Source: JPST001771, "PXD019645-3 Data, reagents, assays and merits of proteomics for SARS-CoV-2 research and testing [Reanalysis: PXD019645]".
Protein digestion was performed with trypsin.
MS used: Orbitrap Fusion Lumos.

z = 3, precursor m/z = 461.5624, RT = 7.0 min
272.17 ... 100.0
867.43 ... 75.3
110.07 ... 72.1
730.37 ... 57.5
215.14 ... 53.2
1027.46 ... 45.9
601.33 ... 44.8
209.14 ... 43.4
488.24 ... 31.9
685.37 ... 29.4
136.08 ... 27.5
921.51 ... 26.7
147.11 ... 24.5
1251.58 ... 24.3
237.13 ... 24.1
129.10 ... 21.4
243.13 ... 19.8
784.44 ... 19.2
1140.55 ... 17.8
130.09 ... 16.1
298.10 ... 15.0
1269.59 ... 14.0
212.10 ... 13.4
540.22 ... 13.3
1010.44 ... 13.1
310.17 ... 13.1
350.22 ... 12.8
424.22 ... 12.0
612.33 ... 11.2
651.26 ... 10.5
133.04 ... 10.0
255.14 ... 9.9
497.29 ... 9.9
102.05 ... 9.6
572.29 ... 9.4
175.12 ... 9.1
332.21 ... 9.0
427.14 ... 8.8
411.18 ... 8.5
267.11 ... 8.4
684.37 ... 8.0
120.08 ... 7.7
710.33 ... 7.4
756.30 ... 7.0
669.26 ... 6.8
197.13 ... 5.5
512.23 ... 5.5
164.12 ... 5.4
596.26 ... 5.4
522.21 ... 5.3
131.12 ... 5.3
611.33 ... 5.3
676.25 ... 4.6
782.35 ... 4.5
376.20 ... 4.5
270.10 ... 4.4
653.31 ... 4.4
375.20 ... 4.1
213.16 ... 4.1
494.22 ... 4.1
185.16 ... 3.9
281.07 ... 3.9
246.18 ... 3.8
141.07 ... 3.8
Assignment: LEIC[+57.0215]HEISEPR, probability 99%
Elemental formula: C58H95N17O20S
Calculated mass: 1381.6660 Da
Matched intensity: 60%
Measured neutral mass: 1381.665 Da
Residues the ladder does not order: S8-E9
Fragment assignments:
175.12	y1
272.17	y2
488.24	y4
601.33	y5
730.37	y6
867.43	y7
1027.46	y8
1140.55	y9
1269.59	y10
243.13	b2
653.31	b5
782.35	b6
255.14	y2-17
1010.44	y8-17
1251.58	y10-18
215.14	a2
267.11	HE internal
270.10	C[+57.0215]H-28 internal
298.10	C[+57.0215]H internal
411.18	IC[+57.0215]H internal
427.14	C[+57.0215]HE internal
540.22	EIC[+57.0215]H internal
102.05	immonium E
110.07	immonium H
133.04	immonium C(cam)